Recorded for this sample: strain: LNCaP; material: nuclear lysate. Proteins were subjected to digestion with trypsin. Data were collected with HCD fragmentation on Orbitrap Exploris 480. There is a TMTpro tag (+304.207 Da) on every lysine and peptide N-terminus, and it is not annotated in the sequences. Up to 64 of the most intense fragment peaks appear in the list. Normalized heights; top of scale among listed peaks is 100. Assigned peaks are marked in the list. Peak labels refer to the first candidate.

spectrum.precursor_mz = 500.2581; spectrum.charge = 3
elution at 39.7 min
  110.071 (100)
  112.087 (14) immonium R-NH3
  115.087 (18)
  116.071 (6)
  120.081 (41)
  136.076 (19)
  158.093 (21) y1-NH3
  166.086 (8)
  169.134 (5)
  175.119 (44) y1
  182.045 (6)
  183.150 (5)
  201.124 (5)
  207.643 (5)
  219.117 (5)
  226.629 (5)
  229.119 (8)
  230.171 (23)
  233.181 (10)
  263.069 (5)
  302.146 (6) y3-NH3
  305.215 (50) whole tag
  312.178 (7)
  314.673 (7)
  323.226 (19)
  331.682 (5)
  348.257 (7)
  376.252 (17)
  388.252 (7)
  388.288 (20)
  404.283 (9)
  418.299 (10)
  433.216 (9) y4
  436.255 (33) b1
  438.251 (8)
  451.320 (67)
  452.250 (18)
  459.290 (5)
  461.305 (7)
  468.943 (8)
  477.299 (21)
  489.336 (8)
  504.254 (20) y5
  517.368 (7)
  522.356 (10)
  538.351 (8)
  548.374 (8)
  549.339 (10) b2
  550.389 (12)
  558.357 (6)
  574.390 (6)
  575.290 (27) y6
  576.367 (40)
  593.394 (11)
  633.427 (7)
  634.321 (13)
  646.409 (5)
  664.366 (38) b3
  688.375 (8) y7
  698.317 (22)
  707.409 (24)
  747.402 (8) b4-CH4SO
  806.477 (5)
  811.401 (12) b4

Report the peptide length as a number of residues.
11 amino acid residues.

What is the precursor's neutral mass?
1497.752 Da, where the mass equals 3 times (m/z − 1.00728).

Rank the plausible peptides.
MIDM[Oxidation]LAANSGR
Match probability: 99%
Other possibilities: n/a